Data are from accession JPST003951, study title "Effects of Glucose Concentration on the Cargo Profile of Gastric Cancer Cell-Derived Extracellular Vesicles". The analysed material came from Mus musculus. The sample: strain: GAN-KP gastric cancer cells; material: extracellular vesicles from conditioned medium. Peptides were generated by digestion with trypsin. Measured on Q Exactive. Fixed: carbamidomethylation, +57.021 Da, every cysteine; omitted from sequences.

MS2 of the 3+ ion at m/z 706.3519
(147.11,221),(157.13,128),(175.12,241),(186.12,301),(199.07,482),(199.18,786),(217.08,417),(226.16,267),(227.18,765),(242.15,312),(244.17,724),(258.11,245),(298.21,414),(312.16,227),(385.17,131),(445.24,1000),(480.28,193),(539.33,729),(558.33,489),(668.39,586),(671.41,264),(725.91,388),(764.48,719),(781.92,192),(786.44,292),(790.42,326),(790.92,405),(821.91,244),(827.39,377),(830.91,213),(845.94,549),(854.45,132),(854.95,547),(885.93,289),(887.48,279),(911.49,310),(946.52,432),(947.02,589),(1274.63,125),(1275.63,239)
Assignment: ESLQEAGKSDANTDLIGGSPK (fairly confident, 90%)
Modifications: none; Monoisotopic mass: 2116.0284 Da; Precursor mass error: +2.6 ppm; Order not fixed by the main ion series: E1-S2, L3-K8, S9-N12, G17-S19
Matched peaks: 147.11 y1; 244.17 y2; 445.24 y5; 558.33 y6; 671.41 y7; 786.44 y8; 887.48 y9; 1274.63 y13; 217.08 b2; 226.16 y2-H2O; 821.91 y17-NH3++; 885.93 y18-NH3++; 199.07 b2-H2O; 312.16 b3-H2O; 258.11 internal-EAG